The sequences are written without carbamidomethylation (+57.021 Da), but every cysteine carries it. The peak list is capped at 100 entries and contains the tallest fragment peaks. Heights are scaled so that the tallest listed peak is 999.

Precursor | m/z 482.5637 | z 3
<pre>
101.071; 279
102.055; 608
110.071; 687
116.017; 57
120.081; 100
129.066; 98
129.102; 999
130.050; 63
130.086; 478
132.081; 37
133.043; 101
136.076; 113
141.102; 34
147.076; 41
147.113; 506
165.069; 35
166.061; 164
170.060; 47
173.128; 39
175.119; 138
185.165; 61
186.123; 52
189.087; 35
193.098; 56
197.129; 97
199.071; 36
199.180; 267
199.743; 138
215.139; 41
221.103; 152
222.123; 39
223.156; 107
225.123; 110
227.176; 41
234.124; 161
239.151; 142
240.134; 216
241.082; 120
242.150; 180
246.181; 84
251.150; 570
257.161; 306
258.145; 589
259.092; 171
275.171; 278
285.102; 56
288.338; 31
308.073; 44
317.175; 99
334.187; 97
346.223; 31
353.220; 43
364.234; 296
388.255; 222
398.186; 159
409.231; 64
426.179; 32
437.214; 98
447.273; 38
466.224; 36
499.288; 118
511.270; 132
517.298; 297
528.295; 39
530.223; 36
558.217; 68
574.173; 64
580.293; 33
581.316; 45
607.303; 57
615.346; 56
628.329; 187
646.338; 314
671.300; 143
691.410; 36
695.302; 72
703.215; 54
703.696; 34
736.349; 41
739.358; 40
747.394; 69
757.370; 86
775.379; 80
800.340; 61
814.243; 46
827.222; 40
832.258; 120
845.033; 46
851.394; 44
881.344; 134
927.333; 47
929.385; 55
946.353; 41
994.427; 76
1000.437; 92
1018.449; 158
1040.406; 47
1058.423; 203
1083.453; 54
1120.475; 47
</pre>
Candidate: LLHM[Oxidation]CEEEIQK - 99%
Calculated monoisotopic mass: 1444.6690 Da
Precursor error: +0.2 ppm
Share of listed intensity explained: 60%
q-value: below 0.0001
Measured neutral mass: 1444.669 Da
Stretches of unproven order: none
Fragment matches:
129.102	y1-H2O
110.071	imm(H)
102.055	imm(E)
258.145	y2-NH3
147.113	y1
130.086	y1-NH3
646.338	y5
257.161	y2-H2O
517.298	y4
364.234	b3
101.071	imm(Q)
275.171	y2
199.180	a2
388.255	y3
1058.423	b8
628.329	y5-H2O
398.186	int(LHM[Oxidation])
1018.449	y8-CH4SO
671.300	b5
511.270	b4
499.288	y4-H2O
133.043	imm(C(cam))
757.370	y6-H2O
775.379	y6
994.427	b8-CH4SO
558.217	int(LHM[Oxidation]C)
574.173	int(HM[Oxidation]CE)
800.340	b6
607.303	b5-CH4SO
929.385	b7
736.349	b6-CH4SO
227.176	b2
447.273	b4-CH4SO
346.223	b3-H2O

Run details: The sample under study is from Schistosoma mansoni. Recorded for this sample: material: esophageal fragment; time: adult, 45 days after mouse infection. Protease for the digest: trypsin.